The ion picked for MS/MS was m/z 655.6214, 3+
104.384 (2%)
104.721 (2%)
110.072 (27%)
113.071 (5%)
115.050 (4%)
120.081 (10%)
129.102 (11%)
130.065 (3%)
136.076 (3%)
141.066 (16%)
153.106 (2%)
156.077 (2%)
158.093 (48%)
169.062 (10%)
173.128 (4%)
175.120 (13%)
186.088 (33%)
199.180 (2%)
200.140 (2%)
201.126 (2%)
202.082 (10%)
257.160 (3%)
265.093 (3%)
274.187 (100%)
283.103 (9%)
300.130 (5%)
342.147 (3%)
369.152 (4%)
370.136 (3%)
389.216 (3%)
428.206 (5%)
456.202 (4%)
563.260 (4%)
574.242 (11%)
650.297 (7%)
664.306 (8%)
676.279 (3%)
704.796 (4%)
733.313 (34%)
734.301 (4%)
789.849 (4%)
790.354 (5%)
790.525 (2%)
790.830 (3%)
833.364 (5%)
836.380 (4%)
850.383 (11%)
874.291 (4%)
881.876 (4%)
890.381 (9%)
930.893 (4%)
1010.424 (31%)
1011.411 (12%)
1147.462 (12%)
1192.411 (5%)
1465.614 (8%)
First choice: NANSLGGGFHC(+57.02)WTC(+71.04)DVR
Confidence in the match: highly likely, 90%
Modified residues: carbamidomethylation on C11 and propionamide on C14
Mass error: +0.3 ppm
Bonds covered: 14 of 16
Measured neutral mass: 1963.842 Da
Fragment annotation: 110.072 imm(H); 115.050 int GG; 120.081 imm(F); 158.093 a2; 169.062 b2-17; 175.120 y1; 186.088 b2; 202.082 int NS; 257.160 y2-17; 274.187 y2; 283.103 b3-17; 300.130 b3; 369.152 b4-18; 370.136 b4-17; 389.216 y3; 563.260 y4; 574.242 y8^2; 664.306 y5; 676.279 y10^2; 704.796 y11^2; 733.313 y12^2; 789.849 y13^2; 790.354 y13^2 isotope; 833.364 y14^2; 850.383 y6; 881.876 y15-17^2; 890.381 y15^2; 1010.424 y7; 1147.462 y8; 1465.614 y12

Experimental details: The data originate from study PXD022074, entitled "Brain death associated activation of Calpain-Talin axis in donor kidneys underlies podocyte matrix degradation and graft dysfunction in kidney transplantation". Organism of origin: Homo sapiens. Recorded for this sample: run type: fraction series; material: kidney cortex biopsy, pooled; fraction: gel slice 15. Enzyme: trypsin. Spectrometer: Q Exactive HF.